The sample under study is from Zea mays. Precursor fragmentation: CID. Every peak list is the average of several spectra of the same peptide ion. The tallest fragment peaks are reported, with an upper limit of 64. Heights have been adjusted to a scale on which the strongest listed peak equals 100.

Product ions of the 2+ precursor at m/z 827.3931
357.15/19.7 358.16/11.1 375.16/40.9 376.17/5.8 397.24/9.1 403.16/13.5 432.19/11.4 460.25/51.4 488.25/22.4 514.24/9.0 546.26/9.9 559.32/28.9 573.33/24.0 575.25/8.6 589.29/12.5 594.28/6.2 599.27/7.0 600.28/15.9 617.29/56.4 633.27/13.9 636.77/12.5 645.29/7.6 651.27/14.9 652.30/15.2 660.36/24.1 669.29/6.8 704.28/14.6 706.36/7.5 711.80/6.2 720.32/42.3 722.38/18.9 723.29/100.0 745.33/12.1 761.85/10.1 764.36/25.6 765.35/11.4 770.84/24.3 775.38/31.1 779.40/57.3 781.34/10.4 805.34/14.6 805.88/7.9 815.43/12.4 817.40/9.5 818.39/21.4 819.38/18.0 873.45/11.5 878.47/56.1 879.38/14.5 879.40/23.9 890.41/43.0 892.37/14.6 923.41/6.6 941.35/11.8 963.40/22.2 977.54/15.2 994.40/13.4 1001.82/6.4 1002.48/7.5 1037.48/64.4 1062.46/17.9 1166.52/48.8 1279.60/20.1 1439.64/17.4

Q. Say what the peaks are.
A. 460.25 is y4; 573.33 is y5; 660.36 is y6; 775.38 is y7; 890.41 is y8; 1037.48 is y9; 1166.52 is y10; 1279.60 is y11; 1439.64 is y12; 720.32 is y12++; 770.84 is y13++; 375.16 is b3; 488.25 is b4; 617.29 is b5; 764.36 is b6; 879.38 is b7; 994.40 is b8; 575.25 is y10-NH3++; 711.80 is y12-NH3++; 761.85 is y13-H2O++; 357.15 is b3-H2O; 599.27 is b5-H2O; 589.29 is a5; 818.39 is precursor-H2O++; 403.16 is int C[Carbamidomethyl]LE; 765.35 is b6 iso1

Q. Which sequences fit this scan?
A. {"ITC[Carbamidomethyl]LEFDDSIN[Deamidated]GLR": 0.99}

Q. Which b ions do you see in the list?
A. b3, b4, b5, b6, b7 and b8.